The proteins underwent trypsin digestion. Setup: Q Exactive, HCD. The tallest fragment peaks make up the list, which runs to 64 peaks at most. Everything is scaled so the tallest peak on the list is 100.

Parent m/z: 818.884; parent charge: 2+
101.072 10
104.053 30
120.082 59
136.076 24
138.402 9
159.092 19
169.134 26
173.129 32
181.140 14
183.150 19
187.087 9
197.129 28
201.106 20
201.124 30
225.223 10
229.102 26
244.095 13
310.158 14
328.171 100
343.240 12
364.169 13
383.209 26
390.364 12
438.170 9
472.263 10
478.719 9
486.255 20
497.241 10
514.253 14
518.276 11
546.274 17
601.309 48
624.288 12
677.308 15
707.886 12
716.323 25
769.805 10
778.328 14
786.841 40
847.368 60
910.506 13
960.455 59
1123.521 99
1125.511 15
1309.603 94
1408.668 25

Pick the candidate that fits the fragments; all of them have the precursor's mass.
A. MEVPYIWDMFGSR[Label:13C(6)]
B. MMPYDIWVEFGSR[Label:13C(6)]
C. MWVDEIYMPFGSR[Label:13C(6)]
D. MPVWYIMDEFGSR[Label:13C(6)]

MPVWYIMDEFGSR[Label:13C(6)] (D).

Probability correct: 99%
Matched peaks:
104.053	Imm-M
120.082	Imm-F
136.076	Imm-Y
159.092	Imm-W
169.134	internal PV-CO
181.140	y1
197.129	internal PV
201.106	a2
229.102	b2
310.158	b3-H2O
328.171	b3
383.209	internal PVW
472.263	y4
486.255	a4
514.253	b4
546.274	internal PVWY
601.309	y5
677.308	b5
716.323	y6
847.368	y7
960.455	y8
1123.521	y9
1309.603	y10
1408.668	y11